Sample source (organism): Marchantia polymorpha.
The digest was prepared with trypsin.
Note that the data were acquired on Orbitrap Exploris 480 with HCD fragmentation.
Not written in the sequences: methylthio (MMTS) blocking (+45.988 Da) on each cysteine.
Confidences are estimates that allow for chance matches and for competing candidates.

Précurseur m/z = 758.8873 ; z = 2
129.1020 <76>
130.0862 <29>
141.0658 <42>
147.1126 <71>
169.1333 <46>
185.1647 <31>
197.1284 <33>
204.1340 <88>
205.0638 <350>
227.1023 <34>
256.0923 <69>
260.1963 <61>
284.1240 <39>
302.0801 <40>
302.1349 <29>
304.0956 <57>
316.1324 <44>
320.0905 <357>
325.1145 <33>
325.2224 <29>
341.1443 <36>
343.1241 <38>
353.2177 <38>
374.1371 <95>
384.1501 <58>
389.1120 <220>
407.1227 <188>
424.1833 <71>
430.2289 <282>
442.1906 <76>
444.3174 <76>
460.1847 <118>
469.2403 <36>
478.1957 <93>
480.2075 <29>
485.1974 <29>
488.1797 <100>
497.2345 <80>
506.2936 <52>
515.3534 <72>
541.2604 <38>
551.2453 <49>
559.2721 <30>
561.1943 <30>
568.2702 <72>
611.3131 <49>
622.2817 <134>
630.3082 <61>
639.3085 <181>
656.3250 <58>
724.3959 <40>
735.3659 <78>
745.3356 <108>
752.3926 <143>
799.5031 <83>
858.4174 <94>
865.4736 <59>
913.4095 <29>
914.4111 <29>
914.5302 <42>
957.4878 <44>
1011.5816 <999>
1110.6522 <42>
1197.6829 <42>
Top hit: M[Oxidation]GDSVPDGNLAAILK
P(correct): 99%
Close rivals: n/a
Modifications: oxidation on M1 | Chemical formula: C64H109N17O23S | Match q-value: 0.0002 | Neutral mass: 1515.760 Da | Termini: one end was not made by the enzyme | Order not fixed by the main ion series: M1-G2, G8-L10, A12-I13
Peak identities: 129.1020 (y1-18) | 130.0862 (y1-17) | 141.0658 (b2-64) | 147.1126 (y1) | 169.1333 (int(VP-28)) | 197.1284 (int(VP)) | 205.0638 (b2) | 256.0923 (b3-64) | 260.1963 (y2) | 284.1240 (int(DSV-18)) | 302.0801 (b3-18) | 302.1349 (int(DSV)) | 320.0905 (b3) | 343.1241 (b4-64) | 384.1501 (int(PDGN)) | 389.1120 (b4-18) | 407.1227 (b4) | 442.1906 (b5-64) | 444.3174 (y4) | 488.1797 (b5-18) | 497.2345 (int(PDGNL)) | 506.2936 (y10^2) | 515.3534 (y5) | 568.2702 (int(PDGNLA)) | 799.5031 (y8) | 914.5302 (y9) | 1011.5816 (y10) | 1110.6522 (y11) | 1197.6829 (y12)